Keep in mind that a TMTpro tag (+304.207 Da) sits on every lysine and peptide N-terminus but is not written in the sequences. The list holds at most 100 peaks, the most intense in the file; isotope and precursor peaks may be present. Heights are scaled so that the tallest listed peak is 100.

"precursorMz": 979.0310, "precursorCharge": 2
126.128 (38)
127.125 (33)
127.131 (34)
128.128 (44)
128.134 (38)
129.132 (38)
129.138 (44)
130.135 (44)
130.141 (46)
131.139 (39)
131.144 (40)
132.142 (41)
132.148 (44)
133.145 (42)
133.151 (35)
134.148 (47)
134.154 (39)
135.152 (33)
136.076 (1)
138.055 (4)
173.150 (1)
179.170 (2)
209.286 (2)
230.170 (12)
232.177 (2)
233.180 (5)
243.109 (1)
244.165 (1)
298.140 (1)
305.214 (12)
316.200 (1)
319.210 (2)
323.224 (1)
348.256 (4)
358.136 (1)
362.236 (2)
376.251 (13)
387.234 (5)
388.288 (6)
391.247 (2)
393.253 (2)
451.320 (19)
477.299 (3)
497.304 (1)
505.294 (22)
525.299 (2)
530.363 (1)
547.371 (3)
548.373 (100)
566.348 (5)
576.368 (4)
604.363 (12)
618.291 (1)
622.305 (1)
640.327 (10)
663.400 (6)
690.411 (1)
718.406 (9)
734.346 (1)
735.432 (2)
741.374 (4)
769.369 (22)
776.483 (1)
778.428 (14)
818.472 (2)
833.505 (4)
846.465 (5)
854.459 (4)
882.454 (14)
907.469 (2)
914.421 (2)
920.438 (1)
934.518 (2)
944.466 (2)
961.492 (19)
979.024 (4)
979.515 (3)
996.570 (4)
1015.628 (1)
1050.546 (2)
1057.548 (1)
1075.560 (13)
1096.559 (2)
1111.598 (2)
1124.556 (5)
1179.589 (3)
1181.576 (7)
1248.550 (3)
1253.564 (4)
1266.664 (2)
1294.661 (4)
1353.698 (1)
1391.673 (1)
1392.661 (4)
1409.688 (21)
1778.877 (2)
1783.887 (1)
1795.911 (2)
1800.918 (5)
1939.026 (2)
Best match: AEVNQDYGLDPK, 0.99
Mods: only the fixed ones
Molecular formula: C74[13C]14H139N17[15N]4O28
Theoretical neutral mass: 1956.0450 Da
Error: +1.3 ppm
Cleavages seen: 11 of 11
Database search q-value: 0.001
Taxon: Homo sapiens
Labelled peaks:
ion	m/z
y1 +K	451.320
y2 +P	548.373
y3 +D	663.400
y4 +L	776.483
y5 +G	833.505
y6 +Y	996.570
y7 +D	1111.598
y9 +NQ	1353.698
b1 +A	376.251
b2 +E	505.294
b3 +V	604.363
b4 +N	718.406
b5 +Q	846.465
b6 +D	961.492
b7 +Y	1124.556
b8 +G	1181.576
b9 +L	1294.661
b10 +D	1409.688
y2-H2O	530.363
b6-NH3	944.466
b10-H2O	1391.673
b10-NH3	1392.661
a1	348.256
a2	477.299
a3	576.368
a4	690.411
a5	818.472
a7	1096.559
a9	1266.664
p++	979.024
NQ internal	243.109
NQD internal	358.136
Y immonium	136.076
whole tag	305.214
reporter ion	126.128
reporter ion	127.125
reporter ion	127.131
reporter ion	128.128
reporter ion	128.134
reporter ion	129.132
reporter ion	129.138
reporter ion	130.135
reporter ion	130.141
reporter ion	131.139
reporter ion	131.144
reporter ion	132.142
reporter ion	132.148
reporter ion	133.145
reporter ion	133.151
reporter ion	134.148
reporter ion	134.154
reporter ion	135.152

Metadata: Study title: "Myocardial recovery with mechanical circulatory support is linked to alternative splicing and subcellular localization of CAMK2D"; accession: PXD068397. This sample is of Homo sapiens origin. For digestion, trypsin was used. Run on Q Exactive HF-X. Fragments with a clear isotope pattern were recalculated as singly charged ions.